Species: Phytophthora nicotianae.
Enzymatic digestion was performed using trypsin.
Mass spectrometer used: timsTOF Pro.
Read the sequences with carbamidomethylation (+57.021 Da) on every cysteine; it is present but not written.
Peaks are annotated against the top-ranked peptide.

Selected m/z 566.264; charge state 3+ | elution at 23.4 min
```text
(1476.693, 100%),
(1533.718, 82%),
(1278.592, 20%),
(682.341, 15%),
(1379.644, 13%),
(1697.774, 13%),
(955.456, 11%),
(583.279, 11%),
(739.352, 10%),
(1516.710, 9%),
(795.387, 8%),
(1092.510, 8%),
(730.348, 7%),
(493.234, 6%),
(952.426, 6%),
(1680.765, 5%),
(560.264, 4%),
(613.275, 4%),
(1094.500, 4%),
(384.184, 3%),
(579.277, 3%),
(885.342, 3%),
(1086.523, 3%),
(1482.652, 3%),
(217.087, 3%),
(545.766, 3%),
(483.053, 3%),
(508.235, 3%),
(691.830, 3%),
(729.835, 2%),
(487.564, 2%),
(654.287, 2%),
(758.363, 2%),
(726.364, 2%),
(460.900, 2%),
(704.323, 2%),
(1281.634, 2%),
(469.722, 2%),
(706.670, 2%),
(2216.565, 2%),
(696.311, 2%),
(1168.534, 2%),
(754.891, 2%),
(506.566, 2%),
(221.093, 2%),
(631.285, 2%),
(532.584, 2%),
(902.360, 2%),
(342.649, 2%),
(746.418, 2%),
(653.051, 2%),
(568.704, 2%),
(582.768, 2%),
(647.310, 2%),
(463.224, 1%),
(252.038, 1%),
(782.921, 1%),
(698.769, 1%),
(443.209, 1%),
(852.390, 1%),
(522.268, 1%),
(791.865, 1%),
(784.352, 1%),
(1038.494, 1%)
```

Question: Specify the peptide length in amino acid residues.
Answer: A total of 14 residues.

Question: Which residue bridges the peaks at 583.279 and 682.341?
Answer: The interval measures 99.062 and matches valine (V), residue mass 99.068.

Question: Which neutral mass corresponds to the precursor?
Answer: 1695.770 Da; that is (m/z − 1.00728) times 3.

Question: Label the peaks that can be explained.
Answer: 1476.693 y12; 1533.718 y13; 1278.592 y10; 682.341 y6; 1379.644 y11; 955.456 y8; 583.279 y5; 1092.510 y9; 560.264 precursor-H2O^3+; 758.363 y13-H2O^2+; 469.722 y8-NH3^2+; 221.093 b2; 631.285 y10-NH3^2+; 902.360 b7

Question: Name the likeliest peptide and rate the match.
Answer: YGPTWHCIVGSEYK (0.99)